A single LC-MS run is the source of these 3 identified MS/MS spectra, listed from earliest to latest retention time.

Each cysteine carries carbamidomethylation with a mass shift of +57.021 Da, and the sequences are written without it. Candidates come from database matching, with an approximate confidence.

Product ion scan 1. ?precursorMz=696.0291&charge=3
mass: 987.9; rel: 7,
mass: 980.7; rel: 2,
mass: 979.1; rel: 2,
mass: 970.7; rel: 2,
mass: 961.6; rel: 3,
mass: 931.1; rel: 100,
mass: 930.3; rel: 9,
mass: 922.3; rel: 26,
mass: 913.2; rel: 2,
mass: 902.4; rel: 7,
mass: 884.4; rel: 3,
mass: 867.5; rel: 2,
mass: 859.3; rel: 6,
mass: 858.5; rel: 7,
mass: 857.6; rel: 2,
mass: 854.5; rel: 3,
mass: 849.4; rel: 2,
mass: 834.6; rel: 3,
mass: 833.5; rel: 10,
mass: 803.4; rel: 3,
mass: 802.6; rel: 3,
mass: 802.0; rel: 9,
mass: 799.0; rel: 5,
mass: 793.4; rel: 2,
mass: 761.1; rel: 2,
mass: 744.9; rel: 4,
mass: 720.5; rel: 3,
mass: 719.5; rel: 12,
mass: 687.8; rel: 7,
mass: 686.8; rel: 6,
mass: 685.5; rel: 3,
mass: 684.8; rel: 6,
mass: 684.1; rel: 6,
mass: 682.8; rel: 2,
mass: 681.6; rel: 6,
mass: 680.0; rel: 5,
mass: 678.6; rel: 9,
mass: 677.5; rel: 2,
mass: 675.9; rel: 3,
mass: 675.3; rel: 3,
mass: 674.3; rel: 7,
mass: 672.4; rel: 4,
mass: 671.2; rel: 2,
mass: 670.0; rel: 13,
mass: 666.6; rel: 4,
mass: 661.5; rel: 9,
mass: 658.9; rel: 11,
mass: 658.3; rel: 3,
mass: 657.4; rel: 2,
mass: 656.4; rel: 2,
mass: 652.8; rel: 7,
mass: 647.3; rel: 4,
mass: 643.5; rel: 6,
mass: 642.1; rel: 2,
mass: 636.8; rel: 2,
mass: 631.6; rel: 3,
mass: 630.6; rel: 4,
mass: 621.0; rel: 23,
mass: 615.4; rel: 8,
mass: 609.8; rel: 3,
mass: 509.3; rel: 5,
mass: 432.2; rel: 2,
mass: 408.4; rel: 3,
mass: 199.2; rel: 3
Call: LLGSLDIDHNQYKFGHTK
Probability correct: 90%
Formula: C94H144N26O28
Monoisotopic mass: 2085.0643 Da
Intensity explained: 19%
Backbone bonds with an ion: 5 of 17
Order not shown by the fragments: G3-S4, D6-Y12, K13-T17
Assigned peaks:
mass: 987.9; rel: 7; assignment: ?,
mass: 980.7; rel: 2; assignment: ?,
mass: 979.1; rel: 2; assignment: ?,
mass: 970.7; rel: 2; assignment: b17^2,
mass: 961.6; rel: 3; assignment: ?,
mass: 931.1; rel: 100; assignment: ?,
mass: 930.3; rel: 9; assignment: y16^2,
mass: 922.3; rel: 26; assignment: y16-17^2,
mass: 913.2; rel: 2; assignment: ?,
mass: 902.4; rel: 7; assignment: ?,
mass: 884.4; rel: 3; assignment: ?,
mass: 867.5; rel: 2; assignment: ?,
mass: 859.3; rel: 6; assignment: ?,
mass: 858.5; rel: 7; assignment: y14^2,
mass: 857.6; rel: 2; assignment: ?,
mass: 854.5; rel: 3; assignment: ?,
mass: 849.4; rel: 2; assignment: ?,
mass: 834.6; rel: 3; assignment: ?,
mass: 833.5; rel: 10; assignment: ?,
mass: 803.4; rel: 3; assignment: ?,
mass: 802.6; rel: 3; assignment: ?,
mass: 802.0; rel: 9; assignment: y13^2,
mass: 799.0; rel: 5; assignment: ?,
mass: 793.4; rel: 2; assignment: ?,
mass: 761.1; rel: 2; assignment: ?,
mass: 744.9; rel: 4; assignment: ?,
mass: 720.5; rel: 3; assignment: ?,
mass: 719.5; rel: 12; assignment: ?,
mass: 687.8; rel: 7; assignment: ?,
mass: 686.8; rel: 6; assignment: ?,
mass: 685.5; rel: 3; assignment: b12^2,
mass: 684.8; rel: 6; assignment: ?,
mass: 684.1; rel: 6; assignment: ?,
mass: 682.8; rel: 2; assignment: ?,
mass: 681.6; rel: 6; assignment: ?,
mass: 680.0; rel: 5; assignment: ?,
mass: 678.6; rel: 9; assignment: ?,
mass: 677.5; rel: 2; assignment: ?,
mass: 675.9; rel: 3; assignment: ?,
mass: 675.3; rel: 3; assignment: ?,
mass: 674.3; rel: 7; assignment: ?,
mass: 672.4; rel: 4; assignment: ?,
mass: 671.2; rel: 2; assignment: ?,
mass: 670.0; rel: 13; assignment: ?,
mass: 666.6; rel: 4; assignment: ?,
mass: 661.5; rel: 9; assignment: ?,
mass: 658.9; rel: 11; assignment: ?,
mass: 658.3; rel: 3; assignment: ?,
mass: 657.4; rel: 2; assignment: ?,
mass: 656.4; rel: 2; assignment: ?,
mass: 652.8; rel: 7; assignment: ?,
mass: 647.3; rel: 4; assignment: ?,
mass: 643.5; rel: 6; assignment: ?,
mass: 642.1; rel: 2; assignment: ?,
mass: 636.8; rel: 2; assignment: ?,
mass: 631.6; rel: 3; assignment: ?,
mass: 630.6; rel: 4; assignment: ?,
mass: 621.0; rel: 23; assignment: y16^3,
mass: 615.4; rel: 8; assignment: ?,
mass: 609.8; rel: 3; assignment: ?,
mass: 509.3; rel: 5; assignment: ?,
mass: 432.2; rel: 2; assignment: ?,
mass: 408.4; rel: 3; assignment: ?,
mass: 199.2; rel: 3; assignment: a2

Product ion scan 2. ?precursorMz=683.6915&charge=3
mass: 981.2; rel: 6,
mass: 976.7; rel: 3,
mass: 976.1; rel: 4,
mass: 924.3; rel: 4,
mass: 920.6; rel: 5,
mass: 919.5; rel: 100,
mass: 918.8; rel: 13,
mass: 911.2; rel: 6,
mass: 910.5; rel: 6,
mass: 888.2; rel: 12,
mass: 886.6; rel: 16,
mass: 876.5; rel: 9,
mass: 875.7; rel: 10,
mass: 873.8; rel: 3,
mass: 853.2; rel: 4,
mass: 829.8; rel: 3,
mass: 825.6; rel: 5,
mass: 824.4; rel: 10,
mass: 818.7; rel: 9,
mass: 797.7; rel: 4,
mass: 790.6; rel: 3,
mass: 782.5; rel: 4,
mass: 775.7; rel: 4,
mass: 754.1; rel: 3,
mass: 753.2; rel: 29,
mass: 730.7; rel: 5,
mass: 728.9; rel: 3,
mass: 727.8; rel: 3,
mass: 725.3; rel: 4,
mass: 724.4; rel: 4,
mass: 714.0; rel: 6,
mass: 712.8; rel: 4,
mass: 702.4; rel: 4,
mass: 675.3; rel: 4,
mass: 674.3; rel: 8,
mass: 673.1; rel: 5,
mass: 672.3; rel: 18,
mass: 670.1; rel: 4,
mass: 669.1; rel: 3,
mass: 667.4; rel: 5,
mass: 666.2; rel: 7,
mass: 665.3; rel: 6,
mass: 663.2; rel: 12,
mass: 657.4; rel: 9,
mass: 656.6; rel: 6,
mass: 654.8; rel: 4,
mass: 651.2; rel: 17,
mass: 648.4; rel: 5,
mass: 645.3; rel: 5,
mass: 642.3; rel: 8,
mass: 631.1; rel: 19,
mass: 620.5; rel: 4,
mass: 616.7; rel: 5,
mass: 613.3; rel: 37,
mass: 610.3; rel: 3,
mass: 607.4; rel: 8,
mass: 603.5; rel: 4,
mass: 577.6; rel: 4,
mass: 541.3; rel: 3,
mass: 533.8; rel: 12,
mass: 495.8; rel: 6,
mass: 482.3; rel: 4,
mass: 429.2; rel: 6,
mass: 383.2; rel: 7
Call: VLSNMGAHFGGYLVKAEQK
Probability correct: 99%
Formula: C92H145N25O26S
Monoisotopic mass: 2048.0513 Da
Intensity explained: 23%
Backbone bonds with an ion: 7 of 18
Source protein: Troponin T, slow skeletal muscle (Tnnt1, O88346)
Order not shown by the fragments: V1-L2, G6-L13, K15-E17, Q18-K19
Assigned peaks:
mass: 981.2; rel: 6; assignment: ?,
mass: 976.7; rel: 3; assignment: ?,
mass: 976.1; rel: 4; assignment: ?,
mass: 924.3; rel: 4; assignment: ?,
mass: 920.6; rel: 5; assignment: ?,
mass: 919.5; rel: 100; assignment: ?,
mass: 918.8; rel: 13; assignment: y17^2,
mass: 911.2; rel: 6; assignment: ?,
mass: 910.5; rel: 6; assignment: ?,
mass: 888.2; rel: 12; assignment: b17^2,
mass: 886.6; rel: 16; assignment: ?,
mass: 876.5; rel: 9; assignment: ?,
mass: 875.7; rel: 10; assignment: y16^2,
mass: 873.8; rel: 3; assignment: ?,
mass: 853.2; rel: 4; assignment: ?,
mass: 829.8; rel: 3; assignment: ?,
mass: 825.6; rel: 5; assignment: ?,
mass: 824.4; rel: 10; assignment: ?,
mass: 818.7; rel: 9; assignment: y15^2,
mass: 797.7; rel: 4; assignment: ?,
mass: 790.6; rel: 3; assignment: ?,
mass: 782.5; rel: 4; assignment: ?,
mass: 775.7; rel: 4; assignment: ?,
mass: 754.1; rel: 3; assignment: ?,
mass: 753.2; rel: 29; assignment: y14^2,
mass: 730.7; rel: 5; assignment: ?,
mass: 728.9; rel: 3; assignment: ?,
mass: 727.8; rel: 3; assignment: ?,
mass: 725.3; rel: 4; assignment: ?,
mass: 724.4; rel: 4; assignment: ?,
mass: 714.0; rel: 6; assignment: ?,
mass: 712.8; rel: 4; assignment: ?,
mass: 702.4; rel: 4; assignment: y6,
mass: 675.3; rel: 4; assignment: ?,
mass: 674.3; rel: 8; assignment: b13^2,
mass: 673.1; rel: 5; assignment: ?,
mass: 672.3; rel: 18; assignment: ?,
mass: 670.1; rel: 4; assignment: ?,
mass: 669.1; rel: 3; assignment: ?,
mass: 667.4; rel: 5; assignment: ?,
mass: 666.2; rel: 7; assignment: ?,
mass: 665.3; rel: 6; assignment: ?,
mass: 663.2; rel: 12; assignment: ?,
mass: 657.4; rel: 9; assignment: ?,
mass: 656.6; rel: 6; assignment: ?,
mass: 654.8; rel: 4; assignment: ?,
mass: 651.2; rel: 17; assignment: ?,
mass: 648.4; rel: 5; assignment: ?,
mass: 645.3; rel: 5; assignment: ?,
mass: 642.3; rel: 8; assignment: ?,
mass: 631.1; rel: 19; assignment: ?,
mass: 620.5; rel: 4; assignment: ?,
mass: 616.7; rel: 5; assignment: ?,
mass: 613.3; rel: 37; assignment: y17^3,
mass: 610.3; rel: 3; assignment: ?,
mass: 607.4; rel: 8; assignment: ?,
mass: 603.5; rel: 4; assignment: y5,
mass: 577.6; rel: 4; assignment: ?,
mass: 541.3; rel: 3; assignment: ?,
mass: 533.8; rel: 12; assignment: ?,
mass: 495.8; rel: 6; assignment: ?,
mass: 482.3; rel: 4; assignment: ?,
mass: 429.2; rel: 6; assignment: ?,
mass: 383.2; rel: 7; assignment: ?

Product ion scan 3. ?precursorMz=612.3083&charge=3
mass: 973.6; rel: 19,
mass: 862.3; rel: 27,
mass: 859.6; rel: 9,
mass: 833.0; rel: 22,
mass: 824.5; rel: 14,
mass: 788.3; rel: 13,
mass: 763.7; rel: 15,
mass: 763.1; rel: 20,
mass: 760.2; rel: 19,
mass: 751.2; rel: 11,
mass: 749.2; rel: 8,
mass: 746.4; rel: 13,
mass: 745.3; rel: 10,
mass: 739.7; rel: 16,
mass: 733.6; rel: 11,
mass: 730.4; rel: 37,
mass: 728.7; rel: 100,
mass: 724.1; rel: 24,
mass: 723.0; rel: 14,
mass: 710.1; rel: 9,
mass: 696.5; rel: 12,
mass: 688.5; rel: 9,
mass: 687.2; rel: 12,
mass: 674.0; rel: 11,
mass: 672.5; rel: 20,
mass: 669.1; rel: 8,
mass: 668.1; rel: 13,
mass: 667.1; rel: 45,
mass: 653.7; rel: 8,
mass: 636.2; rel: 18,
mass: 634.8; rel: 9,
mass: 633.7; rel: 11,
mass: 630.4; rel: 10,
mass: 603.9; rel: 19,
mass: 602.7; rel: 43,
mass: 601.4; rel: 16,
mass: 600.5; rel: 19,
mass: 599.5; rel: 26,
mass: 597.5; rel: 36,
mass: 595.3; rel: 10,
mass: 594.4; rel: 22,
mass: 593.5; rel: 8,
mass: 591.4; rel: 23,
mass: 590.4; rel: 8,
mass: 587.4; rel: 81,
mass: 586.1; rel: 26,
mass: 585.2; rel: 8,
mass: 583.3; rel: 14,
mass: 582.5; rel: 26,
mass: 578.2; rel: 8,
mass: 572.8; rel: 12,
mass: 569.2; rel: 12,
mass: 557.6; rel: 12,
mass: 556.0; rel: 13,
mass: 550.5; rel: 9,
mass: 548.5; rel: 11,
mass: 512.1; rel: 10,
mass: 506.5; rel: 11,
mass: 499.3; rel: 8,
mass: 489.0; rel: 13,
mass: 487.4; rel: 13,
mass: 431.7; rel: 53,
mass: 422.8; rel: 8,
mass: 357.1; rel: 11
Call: GLDVKQAFNPEGEFQR
Probability correct: 85%
Could also be: none of these, probability 15%
Formula: C81H123N23O26
Monoisotopic mass: 1833.9010 Da
Intensity explained: 17%
Backbone bonds with an ion: 5 of 15
Source protein: Myotilin (Myot, Q9JIF9)
Order not shown by the fragments: G1-L2, D3-Q6, A7-F8, P10-E11, G12-R16
Assigned peaks:
mass: 973.6; rel: 19; assignment: b9,
mass: 862.3; rel: 27; assignment: y7,
mass: 859.6; rel: 9; assignment: ?,
mass: 833.0; rel: 22; assignment: y14^2,
mass: 824.5; rel: 14; assignment: ?,
mass: 788.3; rel: 13; assignment: ?,
mass: 763.7; rel: 15; assignment: ?,
mass: 763.1; rel: 20; assignment: ?,
mass: 760.2; rel: 19; assignment: ?,
mass: 751.2; rel: 11; assignment: ?,
mass: 749.2; rel: 8; assignment: ?,
mass: 746.4; rel: 13; assignment: ?,
mass: 745.3; rel: 10; assignment: ?,
mass: 739.7; rel: 16; assignment: ?,
mass: 733.6; rel: 11; assignment: ?,
mass: 730.4; rel: 37; assignment: ?,
mass: 728.7; rel: 100; assignment: ?,
mass: 724.1; rel: 24; assignment: ?,
mass: 723.0; rel: 14; assignment: ?,
mass: 710.1; rel: 9; assignment: ?,
mass: 696.5; rel: 12; assignment: ?,
mass: 688.5; rel: 9; assignment: ?,
mass: 687.2; rel: 12; assignment: ?,
mass: 674.0; rel: 11; assignment: ?,
mass: 672.5; rel: 20; assignment: ?,
mass: 669.1; rel: 8; assignment: ?,
mass: 668.1; rel: 13; assignment: ?,
mass: 667.1; rel: 45; assignment: ?,
mass: 653.7; rel: 8; assignment: ?,
mass: 636.2; rel: 18; assignment: y5,
mass: 634.8; rel: 9; assignment: ?,
mass: 633.7; rel: 11; assignment: ?,
mass: 630.4; rel: 10; assignment: ?,
mass: 603.9; rel: 19; assignment: ?,
mass: 602.7; rel: 43; assignment: ?,
mass: 601.4; rel: 16; assignment: ?,
mass: 600.5; rel: 19; assignment: ?,
mass: 599.5; rel: 26; assignment: ?,
mass: 597.5; rel: 36; assignment: y10^2,
mass: 595.3; rel: 10; assignment: ?,
mass: 594.4; rel: 22; assignment: ?,
mass: 593.5; rel: 8; assignment: ?,
mass: 591.4; rel: 23; assignment: ?,
mass: 590.4; rel: 8; assignment: ?,
mass: 587.4; rel: 81; assignment: ?,
mass: 586.1; rel: 26; assignment: ?,
mass: 585.2; rel: 8; assignment: ?,
mass: 583.3; rel: 14; assignment: ?,
mass: 582.5; rel: 26; assignment: ?,
mass: 578.2; rel: 8; assignment: ?,
mass: 572.8; rel: 12; assignment: ?,
mass: 569.2; rel: 12; assignment: ?,
mass: 557.6; rel: 12; assignment: ?,
mass: 556.0; rel: 13; assignment: ?,
mass: 550.5; rel: 9; assignment: ?,
mass: 548.5; rel: 11; assignment: ?,
mass: 512.1; rel: 10; assignment: ?,
mass: 506.5; rel: 11; assignment: ?,
mass: 499.3; rel: 8; assignment: ?,
mass: 489.0; rel: 13; assignment: y8^2,
mass: 487.4; rel: 13; assignment: b9^2,
mass: 431.7; rel: 53; assignment: y7^2,
mass: 422.8; rel: 8; assignment: ?,
mass: 357.1; rel: 11; assignment: ?

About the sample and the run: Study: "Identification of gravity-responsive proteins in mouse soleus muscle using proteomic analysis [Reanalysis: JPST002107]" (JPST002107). The biological source of the sample is Mus musculus. The sample: strain: C57BL/6J; material: soleus muscle; treatment: hypergravity. Protein cleavage by trypsin. Instrument for these spectra: LTQ Orbitrap Elite. MS2 resolution: low (0.5 m/z tolerance).